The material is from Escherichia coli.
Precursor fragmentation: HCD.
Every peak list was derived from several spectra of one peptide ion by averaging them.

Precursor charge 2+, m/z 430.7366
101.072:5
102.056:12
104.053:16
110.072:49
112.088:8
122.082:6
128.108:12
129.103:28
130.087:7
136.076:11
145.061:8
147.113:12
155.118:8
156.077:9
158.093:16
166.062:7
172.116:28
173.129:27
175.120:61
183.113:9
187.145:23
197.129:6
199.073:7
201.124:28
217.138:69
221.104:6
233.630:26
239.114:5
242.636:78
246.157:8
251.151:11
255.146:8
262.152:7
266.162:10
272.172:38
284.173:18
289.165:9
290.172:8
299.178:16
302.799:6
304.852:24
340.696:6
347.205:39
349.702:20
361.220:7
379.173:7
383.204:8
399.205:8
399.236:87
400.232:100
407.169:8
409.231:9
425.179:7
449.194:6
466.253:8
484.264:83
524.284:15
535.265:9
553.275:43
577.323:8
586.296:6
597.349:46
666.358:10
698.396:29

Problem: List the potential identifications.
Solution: VTIM(+15.99)PGAR
Estimated confidence: 0.99
Close rivals: none found

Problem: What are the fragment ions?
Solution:
ion	m/z
immonium M	104.05
immonium R-NH3	112.09
y1-NH3	158.09
a2	173.13
y1	175.12
b2-H2O	183.11
b2	201.12
y2	246.16
y4-NH3	383.20
y4	400.23

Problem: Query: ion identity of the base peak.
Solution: m/z: 400.232 | Ion: y4 | Description: the last 4 residues (PGAR), charge 1+

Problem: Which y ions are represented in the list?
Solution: y1, y2 and y4.

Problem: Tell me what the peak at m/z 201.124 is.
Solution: m/z 201.124 is due to b2, that is, the first 2 residues (VT), charge 1+.

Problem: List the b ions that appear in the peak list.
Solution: b2.